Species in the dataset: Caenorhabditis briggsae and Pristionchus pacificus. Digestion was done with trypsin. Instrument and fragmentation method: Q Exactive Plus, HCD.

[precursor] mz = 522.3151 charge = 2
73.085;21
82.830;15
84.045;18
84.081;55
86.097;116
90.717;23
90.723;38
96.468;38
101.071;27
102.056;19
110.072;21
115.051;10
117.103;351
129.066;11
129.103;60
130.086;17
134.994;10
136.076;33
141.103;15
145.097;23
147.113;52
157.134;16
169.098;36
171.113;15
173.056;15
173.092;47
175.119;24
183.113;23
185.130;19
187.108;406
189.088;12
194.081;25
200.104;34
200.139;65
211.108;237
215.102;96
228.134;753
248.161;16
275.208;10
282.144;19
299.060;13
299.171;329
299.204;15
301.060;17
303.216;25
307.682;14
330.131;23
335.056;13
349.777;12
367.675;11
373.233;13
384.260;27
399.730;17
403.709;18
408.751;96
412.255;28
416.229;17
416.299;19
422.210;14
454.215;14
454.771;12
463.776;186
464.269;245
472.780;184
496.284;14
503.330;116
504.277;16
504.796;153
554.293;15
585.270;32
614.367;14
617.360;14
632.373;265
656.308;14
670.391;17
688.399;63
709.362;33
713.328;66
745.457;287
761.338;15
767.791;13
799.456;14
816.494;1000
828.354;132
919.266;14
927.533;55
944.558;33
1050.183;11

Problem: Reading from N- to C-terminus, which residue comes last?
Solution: Lysine (K).

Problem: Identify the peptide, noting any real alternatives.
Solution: VQAIESLRK (prob. 0.99)

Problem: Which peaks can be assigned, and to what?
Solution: 84.045 [imm. E-H2O]; 84.081 [imm. K-NH3]; 86.097 [imm. L/I]; 101.071 [imm. Q]; 102.056 [imm. E]; 129.103 [y1-H2O]; 130.086 [y1-NH3]; 147.113 [y1]; 157.134 [internal AI-CO]; 185.130 [internal AI]; 200.104 [internal QA]; 200.139 [a2]; 211.108 [b2-NH3]; 228.134 [b2]; 282.144 [b3-NH3]; 299.171 [b3]; 303.216 [y2]; 307.682 [y5-H2O++]; 373.233 [y6++]; 384.260 [a4]; 408.751 [y7++]; 412.255 [b4]; 416.299 [y3]; 463.776 [y8-H2O++]; 464.269 [y8-NH3++]; 472.780 [y8++]; 503.330 [y4]; 614.367 [y5-H2O]; 632.373 [y5]; 745.457 [y6]; 816.494 [y7]; 927.533 [y8-NH3]; 944.558 [y8]

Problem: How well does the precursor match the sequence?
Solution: The deviation from the calculated m/z of 522.3140 is +2.1 ppm.